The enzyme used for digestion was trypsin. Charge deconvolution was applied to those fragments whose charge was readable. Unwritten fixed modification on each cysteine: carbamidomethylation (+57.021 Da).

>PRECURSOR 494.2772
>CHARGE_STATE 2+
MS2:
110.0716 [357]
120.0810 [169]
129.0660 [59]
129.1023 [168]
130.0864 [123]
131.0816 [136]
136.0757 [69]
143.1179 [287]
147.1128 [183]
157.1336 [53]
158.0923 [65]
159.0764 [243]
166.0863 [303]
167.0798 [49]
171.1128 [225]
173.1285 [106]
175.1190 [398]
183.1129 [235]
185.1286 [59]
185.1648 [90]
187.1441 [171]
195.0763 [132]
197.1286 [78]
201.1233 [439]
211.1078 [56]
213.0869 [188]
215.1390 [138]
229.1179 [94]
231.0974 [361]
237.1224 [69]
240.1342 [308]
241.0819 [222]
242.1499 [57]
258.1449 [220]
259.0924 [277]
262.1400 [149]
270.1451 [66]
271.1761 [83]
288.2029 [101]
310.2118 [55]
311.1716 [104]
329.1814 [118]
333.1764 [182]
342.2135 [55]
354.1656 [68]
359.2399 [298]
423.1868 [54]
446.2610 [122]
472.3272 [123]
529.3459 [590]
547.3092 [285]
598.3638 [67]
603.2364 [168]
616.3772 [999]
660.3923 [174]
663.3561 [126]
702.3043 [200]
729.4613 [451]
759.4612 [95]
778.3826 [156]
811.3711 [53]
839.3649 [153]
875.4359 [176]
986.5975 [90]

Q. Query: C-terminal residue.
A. The residue is arginine (R).

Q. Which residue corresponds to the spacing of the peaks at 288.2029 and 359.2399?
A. A difference of 71.0370 is observed; it matches alanine (A), residue mass 71.0371.

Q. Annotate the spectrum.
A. 616.3772 -> y6, 529.3459 -> y5, 729.4613 -> y7, 175.1190 -> y1, 231.0974 -> a2, 240.1342 -> LSG-H2O internal, 359.2399 -> y3, 259.0924 -> b2, 241.0819 -> b2-H2O, 258.1449 -> LSG internal, 472.3272 -> y4, 329.1814 -> SGLA internal, 288.2029 -> y2, 271.1761 -> y2-NH3, 354.1656 -> b3-H2O, 598.3638 -> y6-H2O, 158.0923 -> y1-NH3, 242.1499 -> GLA internal, 342.2135 -> y3-NH3

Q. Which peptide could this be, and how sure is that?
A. EELSGLAIR (confidence 99%)

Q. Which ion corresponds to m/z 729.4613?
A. The peak at m/z 729.4613 comes from y7, that is, the last 7 residues (LSGLAIR), charge 1+.

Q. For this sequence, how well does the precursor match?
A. Error +0.2 ppm vs. calculated m/z 494.2771.